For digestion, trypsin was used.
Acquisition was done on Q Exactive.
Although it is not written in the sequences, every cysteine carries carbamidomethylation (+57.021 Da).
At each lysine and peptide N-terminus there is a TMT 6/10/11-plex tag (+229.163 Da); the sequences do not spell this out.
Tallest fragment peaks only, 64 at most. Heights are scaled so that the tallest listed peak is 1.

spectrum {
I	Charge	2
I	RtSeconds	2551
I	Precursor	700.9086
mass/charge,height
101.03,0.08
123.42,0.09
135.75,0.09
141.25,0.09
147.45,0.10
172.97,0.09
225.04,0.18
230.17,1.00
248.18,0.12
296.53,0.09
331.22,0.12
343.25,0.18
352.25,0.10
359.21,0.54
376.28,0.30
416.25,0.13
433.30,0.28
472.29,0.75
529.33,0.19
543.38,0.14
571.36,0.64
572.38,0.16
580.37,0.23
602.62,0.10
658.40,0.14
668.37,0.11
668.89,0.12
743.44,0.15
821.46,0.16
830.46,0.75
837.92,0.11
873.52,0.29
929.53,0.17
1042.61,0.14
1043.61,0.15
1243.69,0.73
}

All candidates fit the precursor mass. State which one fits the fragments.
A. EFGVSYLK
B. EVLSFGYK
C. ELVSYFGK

Choice C (ELVSYFGK).

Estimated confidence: firm, 99%
Matched peaks: 230.17 [cleaved tag], 331.22 [a1], 359.21 [b1], 376.28 [y1], 433.30 [y2], 472.29 [b2], 571.36 [b3], 580.37 [y3], 658.40 [b4], 743.44 [y4], 821.46 [b5], 830.46 [y5], 929.53 [y6], 1042.61 [y7], 1043.61 [y7 13C]